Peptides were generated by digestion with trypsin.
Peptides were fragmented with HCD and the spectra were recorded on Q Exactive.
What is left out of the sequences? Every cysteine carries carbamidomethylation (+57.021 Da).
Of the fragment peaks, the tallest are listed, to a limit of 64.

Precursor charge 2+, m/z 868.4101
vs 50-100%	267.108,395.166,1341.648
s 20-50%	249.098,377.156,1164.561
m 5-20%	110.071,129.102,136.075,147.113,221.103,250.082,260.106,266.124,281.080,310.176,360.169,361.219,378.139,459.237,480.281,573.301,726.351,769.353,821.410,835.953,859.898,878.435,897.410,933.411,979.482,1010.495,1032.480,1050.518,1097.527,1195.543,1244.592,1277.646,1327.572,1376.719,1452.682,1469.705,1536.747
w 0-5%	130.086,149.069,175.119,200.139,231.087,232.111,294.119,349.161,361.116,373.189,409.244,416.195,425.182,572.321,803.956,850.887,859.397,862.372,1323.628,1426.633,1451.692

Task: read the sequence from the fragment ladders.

Precursor m/z = 868.4101, charge = 2+, neutral mass = 1734.806 Da.

y ladder as read from the C-terminus, with water plus a proton (19.018) as the base:
y1 147.113: +128.095 = K
y2 310.176: +163.063 = Y
y3 409.244: +99.068 = V
y4 480.281: +71.037 = A
y6 769.353: +289.072 = a gap consistent with C(+57.02) + E
y7 897.410: +128.057 = Q
y8 1010.495: +113.085 = L/I
y9 1097.527: +87.032 = S
y10 1244.592: +147.065 = F
y11 1341.648: +97.056 = P
y12 1469.705: +128.057 = Q
Delta (MH+ - last y): 266.11 = a gap consistent with E + H

b series, N-terminal residue first, counted from a proton (1.007):
b2 267.108: +266.101 = a gap consistent with E + H
b3 395.166: +128.058 = Q
b(n) 1327.572: +932.406 = a gap, left open
b(n) 1426.633: +99.061 = V
Mass difference, last b ion to MH+ minus H2O: 291.17 = a gap consistent with K + Y

From these steps alone: [266.101]QPFSLQ[289.072]AVYK. Read L as L or I.

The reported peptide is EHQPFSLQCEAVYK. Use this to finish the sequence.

266.101 = EH (calculated 266.102)
289.072 = C[Carbamidomethyl]E (calculated 289.073)
Calculated mass 1734.804 Da; observed 1734.806 Da.

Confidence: 99%
Peak annotations: 110.071 imm. H | 129.102 y1-18 | 130.086 y1-17 | 136.075 imm. Y | 147.113 y1 | 249.098 b2-18 | 266.124 internal-HQ | 267.108 b2 | 310.176 y2 | 361.116 internal-CEA | 373.189 internal-QPF | 377.156 b3-18 | 378.139 b3-17 | 395.166 b3 | 409.244 y3 | 480.281 y4 | 573.301 internal-PFSLQ | 726.351 y12-18^2+ | 769.353 y6 | 859.397 parent-18^2+ | 859.898 parent-17^2+ | 897.410 y7 | 1010.495 y8 | 1097.527 y9 | 1244.592 y10 | 1323.628 y11-18 | 1327.572 b11 | 1341.648 y11 | 1426.633 b12 | 1451.692 y12-18 | 1452.682 y12-17 | 1469.705 y12